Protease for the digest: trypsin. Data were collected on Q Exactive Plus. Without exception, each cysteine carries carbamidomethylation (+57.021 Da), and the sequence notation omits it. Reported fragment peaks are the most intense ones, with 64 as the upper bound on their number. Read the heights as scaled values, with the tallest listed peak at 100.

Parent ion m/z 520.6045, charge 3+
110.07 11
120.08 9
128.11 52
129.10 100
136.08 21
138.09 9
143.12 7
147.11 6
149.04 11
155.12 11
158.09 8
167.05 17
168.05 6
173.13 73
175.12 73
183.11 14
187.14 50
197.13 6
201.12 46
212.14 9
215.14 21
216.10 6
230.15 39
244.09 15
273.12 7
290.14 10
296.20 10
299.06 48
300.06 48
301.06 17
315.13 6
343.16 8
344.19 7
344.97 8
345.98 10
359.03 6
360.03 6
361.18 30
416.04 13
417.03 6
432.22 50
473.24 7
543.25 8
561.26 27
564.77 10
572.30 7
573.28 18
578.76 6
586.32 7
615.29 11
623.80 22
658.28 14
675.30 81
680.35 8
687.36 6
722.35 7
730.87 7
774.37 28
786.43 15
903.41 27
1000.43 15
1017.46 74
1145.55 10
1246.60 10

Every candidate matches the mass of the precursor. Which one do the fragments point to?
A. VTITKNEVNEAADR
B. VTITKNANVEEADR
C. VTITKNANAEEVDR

Answer: A, VTITKNEVNEAADR. Ion matches (b and y): 17 for A, 12 for B and 11 for C.

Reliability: 0.99
Identified fragments: y1 175.12, y2 290.14, y3 361.18, y4 432.22, y5 561.26, y6 675.30, y7 774.37, y8 903.41, y9 1017.46, y10 1145.55, y10²⁺ 573.28, y11 1246.60, y11²⁺ 623.80, y12²⁺ 680.35, y13²⁺ 730.87, b2 201.12, b7 786.43, y1-NH3 158.09, y2-NH3 273.12, y5-H2O 543.25, y6-NH3 658.28, y9-NH3 1000.43, y10-NH3²⁺ 564.77, y11-NH3²⁺ 615.29, y13-NH3²⁺ 722.35, b2-H2O 183.11, b3-H2O 296.20, a2 173.13, internal TI-CO 187.14, internal TI-H2O 197.13, internal TK-H2O 212.14, internal TI 215.14, internal NE-CO 216.10, internal TK 230.15, internal NE 244.09, internal NEA 315.13, internal NEV 343.16, internal TKN 344.19, internal TKNE 473.24